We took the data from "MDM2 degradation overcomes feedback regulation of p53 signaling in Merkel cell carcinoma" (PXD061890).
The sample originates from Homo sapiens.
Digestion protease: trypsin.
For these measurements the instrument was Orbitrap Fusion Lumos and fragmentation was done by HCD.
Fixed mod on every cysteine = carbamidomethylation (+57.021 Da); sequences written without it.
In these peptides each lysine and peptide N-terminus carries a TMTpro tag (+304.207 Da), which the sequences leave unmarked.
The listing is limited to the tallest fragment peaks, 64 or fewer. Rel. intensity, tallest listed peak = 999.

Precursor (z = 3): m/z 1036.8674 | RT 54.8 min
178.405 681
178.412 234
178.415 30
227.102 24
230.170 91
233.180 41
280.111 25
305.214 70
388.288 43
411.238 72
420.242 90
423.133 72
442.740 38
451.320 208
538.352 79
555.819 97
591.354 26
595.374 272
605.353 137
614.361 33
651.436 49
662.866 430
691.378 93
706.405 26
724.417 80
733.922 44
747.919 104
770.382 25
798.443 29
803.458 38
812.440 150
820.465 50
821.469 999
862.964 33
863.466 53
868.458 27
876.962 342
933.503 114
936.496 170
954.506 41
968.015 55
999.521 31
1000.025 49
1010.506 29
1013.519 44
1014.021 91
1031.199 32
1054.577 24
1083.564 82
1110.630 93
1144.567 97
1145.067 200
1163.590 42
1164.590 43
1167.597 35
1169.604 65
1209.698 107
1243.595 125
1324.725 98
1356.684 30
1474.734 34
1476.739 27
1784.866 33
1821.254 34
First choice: DKEEVN(+0.98)GIEEICFDPEGSK
ID confidence: confident
Precursor mass error: +0.4 ppm | Explained intensity: 70% | Protein's organism: Homo sapiens | Observed mass: 3107.580 Da | Order not shown by the fragments: K2-E4
Fragment ions:
451.32 → y1
538.35 → y2
595.37 → y3
724.42 → y4
821.47 → y5
411.24 → y5++
936.50 → y6
1083.56 → y7
1243.60 → y8
1356.68 → y9
1784.87 → y13
420.24 → b1
1110.63 → b4
555.82 → b4++
1209.70 → b5
605.35 → b5++
1324.73 → b6
662.87 → b6++
691.38 → b7++
747.92 → b8++
812.44 → b9++
876.96 → b10++
933.50 → b11++
1013.52 → b12++
1144.57 → b14++
706.41 → y4-H2O
803.46 → y5-H2O
1031.20 → precursor-NH3+++
227.10 → internal PE
423.13 → internal CFD
305.21 → whole tag
1014.02 → b12++ M+1
1145.07 → b14++ M+1